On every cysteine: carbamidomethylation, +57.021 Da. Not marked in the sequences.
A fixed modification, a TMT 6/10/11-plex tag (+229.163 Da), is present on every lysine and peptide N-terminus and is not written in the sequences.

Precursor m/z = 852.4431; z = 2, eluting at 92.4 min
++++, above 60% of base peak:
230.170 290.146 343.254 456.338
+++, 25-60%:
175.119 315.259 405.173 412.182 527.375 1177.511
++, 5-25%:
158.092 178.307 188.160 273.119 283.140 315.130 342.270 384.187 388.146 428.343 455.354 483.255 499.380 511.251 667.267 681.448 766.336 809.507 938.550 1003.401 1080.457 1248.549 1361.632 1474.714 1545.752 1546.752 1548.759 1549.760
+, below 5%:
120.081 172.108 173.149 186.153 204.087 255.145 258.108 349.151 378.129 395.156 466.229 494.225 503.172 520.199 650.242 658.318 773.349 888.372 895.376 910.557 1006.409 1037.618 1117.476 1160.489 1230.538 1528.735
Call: LLAPGQEVFDDDR
Confidence: firm
Next best: n/a
Modifications: only the fixed ones
Chemical formula: C72[13C]4H119N18[15N]O25
Calculated monoisotopic mass: 1702.8729 Da
Mass error: -0.7 ppm
Intensity explained: 86%
Cleavages seen: 12 of 12
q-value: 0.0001
From protein: Mucin-2 (Fcgbp, E9Q9C6)
Residues: 391-403
Taxon: Mus musculus
Peak assignments: imm. F = 120.081, y1-NH3 = 158.092, y1 = 175.119, tag ion = 230.170, internal QE = 258.108, y2-NH3 = 273.119, internal PGQ = 283.140, y2 = 290.146, internal GQE = 315.130, a1 = 315.259, b1 = 343.254, internal FDD = 378.129, y3-NH3 = 388.146, y3 = 405.173, internal PGQE = 412.182, a2 = 428.343, b2 = 456.338, a3 = 499.380, y4-NH3 = 503.172, internal PGQEV = 511.251, y4 = 520.199, b3 = 527.375, y5-NH3 = 650.242, internal PGQEVF = 658.318, y5 = 667.267, b5 = 681.448, y6 = 766.336, b6 = 809.507, y7 = 895.376, a7 = 910.557, b7 = 938.550, y8-NH3 = 1006.409, b8 = 1037.618, y9 = 1080.457, y10-NH3 = 1160.489, y10 = 1177.511, y11-H2O = 1230.538, y11 = 1248.549, y12 = 1361.632

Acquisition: The sample material stems from Mus musculus. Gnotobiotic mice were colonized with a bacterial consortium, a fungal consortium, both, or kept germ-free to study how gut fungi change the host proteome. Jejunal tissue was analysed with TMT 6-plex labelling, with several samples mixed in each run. Experimental condition: material: jejunal tissue. The proteins underwent trypsin digestion. Spectra from Orbitrap Fusion Lumos, fragmentation method HCD.